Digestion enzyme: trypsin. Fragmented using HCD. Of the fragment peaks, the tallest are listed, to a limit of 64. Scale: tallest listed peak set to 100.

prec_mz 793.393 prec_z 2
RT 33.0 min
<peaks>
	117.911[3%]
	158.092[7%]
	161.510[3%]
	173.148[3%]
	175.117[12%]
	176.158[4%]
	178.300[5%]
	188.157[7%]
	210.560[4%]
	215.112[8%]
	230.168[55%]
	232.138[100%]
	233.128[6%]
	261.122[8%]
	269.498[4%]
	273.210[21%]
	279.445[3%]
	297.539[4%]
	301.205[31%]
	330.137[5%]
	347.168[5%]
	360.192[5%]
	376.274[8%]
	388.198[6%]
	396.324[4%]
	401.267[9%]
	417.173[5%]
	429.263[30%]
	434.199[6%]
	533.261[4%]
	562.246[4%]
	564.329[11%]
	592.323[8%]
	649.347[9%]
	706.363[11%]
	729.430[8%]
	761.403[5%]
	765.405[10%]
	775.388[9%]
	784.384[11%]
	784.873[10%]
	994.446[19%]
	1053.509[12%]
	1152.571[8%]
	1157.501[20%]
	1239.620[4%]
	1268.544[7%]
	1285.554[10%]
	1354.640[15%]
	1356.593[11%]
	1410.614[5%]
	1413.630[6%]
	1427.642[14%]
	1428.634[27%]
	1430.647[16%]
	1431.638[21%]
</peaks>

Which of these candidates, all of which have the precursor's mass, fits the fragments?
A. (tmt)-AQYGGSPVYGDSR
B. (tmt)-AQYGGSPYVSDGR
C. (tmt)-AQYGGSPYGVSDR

Choice B, (tmt)-AQYGGSPYVSDGR. The number of matched b and y ions is 10 for A, 16 for B and 10 for C.

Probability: 0.99
Assigned peaks: 158.09 (y1-NH3); 175.12 (y1); 215.11 (y2-NH3); 230.17 (cleaved tag); 232.14 (y2); 233.13 (int(PY-CO)); 261.12 (int(PY)); 273.21 (a1); 301.21 (b1); 330.14 (y3-NH3); 347.17 (y3); 401.27 (a2); 417.17 (y4-NH3); 429.26 (b2); 434.20 (y4); 533.26 (y5); 562.25 (int(PYVSD)); 564.33 (a3); 592.32 (b3); 649.35 (b4); 706.36 (b5); 775.39 (b6-H2O); 784.38 (p-H2O++); 784.87 (p-NH3++); 994.45 (y10); 1053.51 (b8); 1152.57 (b9); 1157.50 (y11); 1239.62 (b10); 1268.54 (y12-NH3); 1285.55 (y12); 1354.64 (b11)